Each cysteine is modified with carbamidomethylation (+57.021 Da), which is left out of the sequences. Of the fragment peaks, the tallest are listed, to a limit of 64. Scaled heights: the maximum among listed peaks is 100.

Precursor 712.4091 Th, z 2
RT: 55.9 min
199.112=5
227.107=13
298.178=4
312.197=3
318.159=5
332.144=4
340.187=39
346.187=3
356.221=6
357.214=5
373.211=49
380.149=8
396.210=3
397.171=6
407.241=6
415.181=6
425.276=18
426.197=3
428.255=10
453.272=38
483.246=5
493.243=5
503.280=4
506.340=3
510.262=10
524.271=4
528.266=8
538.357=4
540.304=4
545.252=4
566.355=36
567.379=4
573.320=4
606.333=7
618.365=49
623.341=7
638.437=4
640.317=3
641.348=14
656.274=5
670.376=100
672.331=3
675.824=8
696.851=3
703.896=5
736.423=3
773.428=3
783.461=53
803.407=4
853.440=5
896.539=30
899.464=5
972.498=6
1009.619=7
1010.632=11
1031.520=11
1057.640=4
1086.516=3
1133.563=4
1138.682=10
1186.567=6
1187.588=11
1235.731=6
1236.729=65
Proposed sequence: STPELILPSLPEK - 0.99
Mods: none
Theoretical neutral mass: 1422.7970 Da
Backbone bonds with an ion: 8 of 12
Residues whose order the peaks leave open: S1-T2, S9-L10, P11-K13
Peak identities: y6 = 670.376; y7 = 783.461; y3 = 373.211; y11++ = 618.365; internal PEL = 340.187; internal PELI = 453.272; internal PELIL = 566.355; y8 = 896.539; b6 = 641.348; y10 = 1138.682; b5-H2O = 510.262; b5 = 528.266; b6-H2O = 623.341; y9 = 1009.619; b4-H2O = 397.171; y11 = 1235.731; b4 = 415.181; p-NH3++ = 703.896; internal PSLPE = 524.271; y5 = 573.320; internal LPS = 298.178; b7-H2O = 736.423

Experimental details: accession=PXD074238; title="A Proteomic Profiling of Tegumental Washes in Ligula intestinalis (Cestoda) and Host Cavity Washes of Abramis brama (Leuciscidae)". Recorded for this sample: extract: PBS wash with protease inhibitors. The peptides come from proteins digested with trypsin. Source instrument: timsTOF Pro.